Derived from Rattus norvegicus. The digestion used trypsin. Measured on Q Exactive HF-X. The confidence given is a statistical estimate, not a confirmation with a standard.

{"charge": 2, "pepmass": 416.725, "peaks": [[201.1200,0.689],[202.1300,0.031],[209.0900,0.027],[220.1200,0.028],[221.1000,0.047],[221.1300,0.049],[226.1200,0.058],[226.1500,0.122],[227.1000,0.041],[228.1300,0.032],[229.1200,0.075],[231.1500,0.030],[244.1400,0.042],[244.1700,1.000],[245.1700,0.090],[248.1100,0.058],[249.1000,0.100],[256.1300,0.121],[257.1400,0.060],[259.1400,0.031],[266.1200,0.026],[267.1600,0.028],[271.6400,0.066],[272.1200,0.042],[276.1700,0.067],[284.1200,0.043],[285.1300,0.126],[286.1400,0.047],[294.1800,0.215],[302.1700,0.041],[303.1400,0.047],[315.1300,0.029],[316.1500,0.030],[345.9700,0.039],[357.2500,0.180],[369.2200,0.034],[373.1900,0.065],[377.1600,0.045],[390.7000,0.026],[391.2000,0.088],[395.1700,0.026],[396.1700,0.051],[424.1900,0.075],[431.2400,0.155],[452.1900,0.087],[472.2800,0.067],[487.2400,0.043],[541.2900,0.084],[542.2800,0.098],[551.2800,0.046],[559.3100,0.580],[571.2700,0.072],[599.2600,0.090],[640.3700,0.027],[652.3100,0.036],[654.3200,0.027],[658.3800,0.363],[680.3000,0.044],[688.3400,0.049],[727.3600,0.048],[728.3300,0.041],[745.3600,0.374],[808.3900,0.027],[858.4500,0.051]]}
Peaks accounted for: 228.13 is y4-NH3++, 229.12 is int(DL), 244.17 is y2, 256.13 is b3-H2O, 271.64 is y5-NH3++, 316.15 is int(SDL), 357.25 is y3, 472.28 is y4, 542.28 is y5-NH3, 559.31 is y5, 571.27 is b6-H2O, 640.37 is y6-H2O, 658.38 is y6
Call: SSVSDLPK
Probability correct: 99%
Other candidates: none
Share of listed intensity explained: 41% | Peptide ends: one end was not made by the enzyme | Order not shown by the fragments: P7-K8